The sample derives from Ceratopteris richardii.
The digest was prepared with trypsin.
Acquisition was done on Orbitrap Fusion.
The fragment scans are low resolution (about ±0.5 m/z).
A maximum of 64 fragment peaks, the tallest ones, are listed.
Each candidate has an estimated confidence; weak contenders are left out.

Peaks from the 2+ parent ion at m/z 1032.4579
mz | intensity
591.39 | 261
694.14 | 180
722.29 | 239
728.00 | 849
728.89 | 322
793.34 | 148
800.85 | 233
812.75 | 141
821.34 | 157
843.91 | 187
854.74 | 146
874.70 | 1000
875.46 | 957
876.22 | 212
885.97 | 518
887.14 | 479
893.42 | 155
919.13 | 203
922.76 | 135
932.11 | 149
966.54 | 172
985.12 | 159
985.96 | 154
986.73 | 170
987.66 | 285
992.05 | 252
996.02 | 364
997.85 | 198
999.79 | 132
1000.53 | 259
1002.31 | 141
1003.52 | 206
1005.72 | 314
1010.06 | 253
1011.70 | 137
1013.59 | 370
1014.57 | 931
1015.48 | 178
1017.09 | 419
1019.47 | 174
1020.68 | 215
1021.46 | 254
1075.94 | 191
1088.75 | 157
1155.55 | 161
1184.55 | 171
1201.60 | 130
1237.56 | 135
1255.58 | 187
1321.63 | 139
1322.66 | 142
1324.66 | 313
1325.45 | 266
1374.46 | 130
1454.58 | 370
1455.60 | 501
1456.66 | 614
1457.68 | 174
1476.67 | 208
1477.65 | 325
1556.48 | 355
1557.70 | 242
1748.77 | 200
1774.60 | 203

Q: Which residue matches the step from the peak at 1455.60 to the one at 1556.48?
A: The observed gap, 100.88, agrees with the residue mass of threonine (T), 101.05.

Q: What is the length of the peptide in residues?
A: It has 19 residues.

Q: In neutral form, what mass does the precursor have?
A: In daltons, 2062.901, from (m/z − 1.00728) × 2.

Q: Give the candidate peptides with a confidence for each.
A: GFGFVTMSSEAEVNEAM[+15.9949]NK, probability 99%

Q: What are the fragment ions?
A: 591.39 [b6-18] | 722.29 [y6 or b7-18] | 821.34 [y7] | 1021.46 [y9] | 1237.56 [y11] | 1324.66 [y12] | 1455.60 [y13] | 1456.66 [b14] | 1457.68 [b14+i] | 1556.48 [y14]

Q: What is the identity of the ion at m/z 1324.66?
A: The ion y12 gives the peak at m/z 1324.66; it corresponds to the last 12 residues (SSEAEVNEAMNK), charge 1+.

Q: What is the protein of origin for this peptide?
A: RRM domain-containing protein (KP509_20G084200, A0A8T2SJ09), residues 239 to 257.

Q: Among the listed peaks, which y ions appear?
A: y7, y9, y11, y12, y13 and y14.